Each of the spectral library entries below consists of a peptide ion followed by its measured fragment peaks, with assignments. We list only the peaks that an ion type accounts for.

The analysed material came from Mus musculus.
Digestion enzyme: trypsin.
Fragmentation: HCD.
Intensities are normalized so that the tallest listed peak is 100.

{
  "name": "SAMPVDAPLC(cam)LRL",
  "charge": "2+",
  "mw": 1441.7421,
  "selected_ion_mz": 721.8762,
  "peaks": [[1153.64,66.99,"y10"],[1056.58,26.54,"y9"],[957.52,98.19,"y8"],[842.49,74.37,"y7"],[771.45,100.00,"y6"],[754.43,5.61,"y6-NH3"],[674.40,5.49,"y5"],[642.84,5.18,"y11(2+)"],[577.32,28.52,"y10(2+)"],[561.32,6.34,"y4"],[443.19,2.74,"internal MPVD"],[397.21,3.04,"internal DAPL"],[383.19,26.17,"internal PVDA"],[328.17,8.01,"internal MPV"],[312.15,58.79,"internal PVD"],[290.12,2.89,"b3"],[288.20,5.55,"y2"],[215.10,2.92,"internal VD"],[197.13,46.63,"internal PV"],[169.13,90.38,"internal PV-CO"],[159.08,24.35,"b2"],[131.08,13.84,"a2"],[104.05,72.66,"immonium M"]]
}
ID confidence: near certain

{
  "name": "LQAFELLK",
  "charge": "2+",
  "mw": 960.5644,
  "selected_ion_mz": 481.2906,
  "peaks": [[848.49,13.23,"y7"],[831.46,32.50,"y7-NH3"],[720.43,90.04,"y6"],[649.39,23.58,"y5"],[572.27,8.55,"b5-NH3"],[571.29,7.49,"b5-H2O"],[502.32,16.36,"y4"],[461.24,42.14,"internal AFEL"],[415.74,30.03,"y7-H2O(2+)"],[390.20,20.12,"internal FEL"],[373.28,29.71,"y3"],[348.15,62.11,"internal AFE"],[330.14,10.03,"internal AFE-H2O"],[313.19,9.77,"b3"],[260.20,40.77,"y2"],[242.19,13.68,"y2-H2O"],[242.15,54.64,"b2"],[225.12,31.45,"b2-NH3"],[147.11,39.82,"y1"],[130.09,19.97,"y1-NH3"],[129.10,47.71,"y1-H2O"],[120.08,100.00,"immonium F"],[102.06,7.65,"immonium E"]]
}
ID confidence: near certain